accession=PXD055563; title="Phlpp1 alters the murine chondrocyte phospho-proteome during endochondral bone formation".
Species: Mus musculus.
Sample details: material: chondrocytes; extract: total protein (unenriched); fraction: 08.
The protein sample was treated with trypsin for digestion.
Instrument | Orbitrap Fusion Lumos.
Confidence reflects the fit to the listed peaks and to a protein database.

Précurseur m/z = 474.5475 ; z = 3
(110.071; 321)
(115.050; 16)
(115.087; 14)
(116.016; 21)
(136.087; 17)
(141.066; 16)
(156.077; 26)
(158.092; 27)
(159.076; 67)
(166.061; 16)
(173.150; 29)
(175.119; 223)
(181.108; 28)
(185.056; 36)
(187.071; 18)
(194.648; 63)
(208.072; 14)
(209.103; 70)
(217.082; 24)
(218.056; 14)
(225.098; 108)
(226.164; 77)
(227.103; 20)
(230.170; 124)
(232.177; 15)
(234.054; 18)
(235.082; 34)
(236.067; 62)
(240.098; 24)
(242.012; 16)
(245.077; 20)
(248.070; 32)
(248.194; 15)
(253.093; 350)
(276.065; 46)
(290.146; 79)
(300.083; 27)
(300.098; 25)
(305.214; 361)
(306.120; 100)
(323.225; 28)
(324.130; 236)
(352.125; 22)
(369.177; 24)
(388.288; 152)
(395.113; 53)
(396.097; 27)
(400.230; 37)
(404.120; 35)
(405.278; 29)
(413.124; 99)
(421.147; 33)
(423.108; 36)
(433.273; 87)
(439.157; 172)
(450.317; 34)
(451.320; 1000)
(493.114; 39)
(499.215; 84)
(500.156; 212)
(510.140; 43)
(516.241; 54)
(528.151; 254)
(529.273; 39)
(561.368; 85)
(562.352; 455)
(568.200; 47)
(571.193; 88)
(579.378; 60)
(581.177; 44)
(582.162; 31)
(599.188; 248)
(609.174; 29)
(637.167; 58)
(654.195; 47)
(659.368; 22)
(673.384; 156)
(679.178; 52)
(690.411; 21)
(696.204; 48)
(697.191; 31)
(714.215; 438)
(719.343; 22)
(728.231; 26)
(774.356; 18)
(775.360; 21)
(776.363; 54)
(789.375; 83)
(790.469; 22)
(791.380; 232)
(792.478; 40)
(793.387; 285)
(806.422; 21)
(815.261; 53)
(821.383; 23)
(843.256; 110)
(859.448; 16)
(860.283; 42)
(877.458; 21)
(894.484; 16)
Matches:
1. DC(cam)DHADEQK(tmtpro)	favoured
2. DC(cam)HDADEQK(tmtpro)	outside chance
Identified fragments (first sequence):
451.320: y1
226.164: y1(2+)
579.378: y2
894.484: y5
276.065: b2
528.151: b4
599.188: b5
300.098: b5(2+)
714.215: b6
843.256: b7
561.368: y2-H2O
562.352: y2-NH3
690.411: y3-H2O
806.422: y4-NH3
877.458: y5-NH3
510.140: b4-H2O
581.177: b5-H2O
696.204: b6-H2O
413.124: b7-H2O(2+)
248.070: a2
500.156: a4
571.193: a5
815.261: a7
324.130: int DHA
439.157: int DHAD
110.071: immonium H
305.214: cleaved tag